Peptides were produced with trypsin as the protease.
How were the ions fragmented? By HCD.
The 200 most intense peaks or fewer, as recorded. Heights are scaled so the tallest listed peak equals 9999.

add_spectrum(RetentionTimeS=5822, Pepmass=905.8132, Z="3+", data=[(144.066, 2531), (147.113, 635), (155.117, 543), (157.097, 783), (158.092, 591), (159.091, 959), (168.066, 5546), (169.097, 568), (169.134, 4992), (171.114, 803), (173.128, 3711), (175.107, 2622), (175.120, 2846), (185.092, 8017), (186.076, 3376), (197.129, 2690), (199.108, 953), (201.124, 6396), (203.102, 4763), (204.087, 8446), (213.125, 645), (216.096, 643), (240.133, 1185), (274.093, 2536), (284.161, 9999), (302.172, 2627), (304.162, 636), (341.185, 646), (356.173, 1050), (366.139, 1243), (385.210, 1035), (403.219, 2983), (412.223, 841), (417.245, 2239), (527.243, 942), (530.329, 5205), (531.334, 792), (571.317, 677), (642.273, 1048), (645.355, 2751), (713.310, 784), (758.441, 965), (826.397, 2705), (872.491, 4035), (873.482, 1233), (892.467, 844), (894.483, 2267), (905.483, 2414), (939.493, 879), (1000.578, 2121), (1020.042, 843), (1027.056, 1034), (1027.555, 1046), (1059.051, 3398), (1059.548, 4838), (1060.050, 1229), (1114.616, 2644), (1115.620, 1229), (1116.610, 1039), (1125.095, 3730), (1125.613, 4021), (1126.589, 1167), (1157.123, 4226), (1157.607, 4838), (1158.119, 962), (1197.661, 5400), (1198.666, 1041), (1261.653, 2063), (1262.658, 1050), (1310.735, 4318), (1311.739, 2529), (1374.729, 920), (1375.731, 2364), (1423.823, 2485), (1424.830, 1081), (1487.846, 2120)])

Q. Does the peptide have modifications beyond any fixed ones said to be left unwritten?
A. Yes, record oxidation on M15.

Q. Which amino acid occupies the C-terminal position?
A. Residue: arginine (R).

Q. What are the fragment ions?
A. 158.092 = y1-NH3; 169.134 = int(PV-CO); 171.114 = int(TP-CO); 173.128 = int(TV-CO); 175.107 = a2; 175.120 = y1; 185.092 = b2-H2O; 197.129 = int(PV); 199.108 = int(TP); 201.124 = int(TV); 203.102 = b2; 216.096 = int(SQ); 284.161 = b3-H2O; 302.172 = b3; 304.162 = y2; 385.210 = b4-H2O; 403.219 = b4; 412.223 = int(PVSQ); 417.245 = y3; 527.243 = int(PVSQD); 530.329 = y4; 531.334 = y4 iso1; 642.273 = int(PVSQDD); 645.355 = y5; 758.441 = y6; 872.491 = y7; 1000.578 = y8; 1027.056 = y18-CH4SO 2+; 1027.555 = y18-CH4SO 2+ iso1; 1059.051 = y18 2+; 1059.548 = y18 2+ iso1; 1060.050 = y18 2+ iso2; 1114.616 = y9; 1115.620 = y9 iso1; 1157.123 = y20 2+; 1197.661 = y10-CH4SO; 1198.666 = y10-CH4SO iso1; 1261.653 = y10; 1262.658 = y10 iso1; 1310.735 = y11-CH4SO; 1311.739 = y11-CH4SO iso1; 1374.729 = y11; 1423.823 = y12-CH4SO; 1424.830 = y12-CH4SO iso1; 1487.846 = y12

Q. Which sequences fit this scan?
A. TTVTPVSQDDALLLM[Oxidation]NKNIDILER (99%)